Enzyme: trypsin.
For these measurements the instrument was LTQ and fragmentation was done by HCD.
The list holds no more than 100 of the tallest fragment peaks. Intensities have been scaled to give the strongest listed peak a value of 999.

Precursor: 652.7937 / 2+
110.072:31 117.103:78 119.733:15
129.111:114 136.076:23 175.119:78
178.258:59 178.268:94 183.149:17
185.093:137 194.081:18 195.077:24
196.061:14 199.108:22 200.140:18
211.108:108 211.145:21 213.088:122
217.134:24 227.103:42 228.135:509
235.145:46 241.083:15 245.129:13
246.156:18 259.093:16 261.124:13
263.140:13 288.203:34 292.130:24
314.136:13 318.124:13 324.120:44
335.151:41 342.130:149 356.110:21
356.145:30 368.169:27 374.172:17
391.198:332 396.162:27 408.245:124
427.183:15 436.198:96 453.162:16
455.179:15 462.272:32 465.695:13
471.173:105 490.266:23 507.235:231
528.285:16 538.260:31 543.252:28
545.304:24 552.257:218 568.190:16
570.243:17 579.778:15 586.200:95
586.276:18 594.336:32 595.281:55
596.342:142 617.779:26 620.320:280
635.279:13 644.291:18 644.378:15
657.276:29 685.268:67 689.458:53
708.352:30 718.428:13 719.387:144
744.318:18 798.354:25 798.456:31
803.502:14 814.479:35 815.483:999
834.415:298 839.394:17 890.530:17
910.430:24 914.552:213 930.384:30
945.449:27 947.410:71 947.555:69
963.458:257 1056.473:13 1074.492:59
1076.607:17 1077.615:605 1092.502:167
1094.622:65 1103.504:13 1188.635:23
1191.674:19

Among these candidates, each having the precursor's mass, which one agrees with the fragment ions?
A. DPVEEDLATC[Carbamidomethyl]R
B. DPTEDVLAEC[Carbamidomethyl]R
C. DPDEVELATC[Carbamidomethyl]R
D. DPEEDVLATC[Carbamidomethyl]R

Answer: D
Matched b and y ions by option: 11 for A, 7 for B, 10 for C and 16 for D.

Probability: 99%
Identified fragments: 175.119 y1; 335.151 y2; 436.198 y3; 507.235 y4; 620.320 y5; 719.387 y6; 834.415 y7; 963.458 y8; 1092.502 y9; 595.281 y10^2+; 213.088 b2; 342.130 b3; 471.173 b4; 586.200 b5; 685.268 b6; 798.354 b7; 318.124 y2-17; 945.449 y8-18; 1074.492 y9-18; 586.276 y10-18^2+; 195.077 b2-18; 324.120 b3-18; 453.162 b4-18; 568.190 b5-18; 185.093 a2; 314.136 a3; 657.276 a6; 356.145 internal PEE; 570.243 internal PEEDV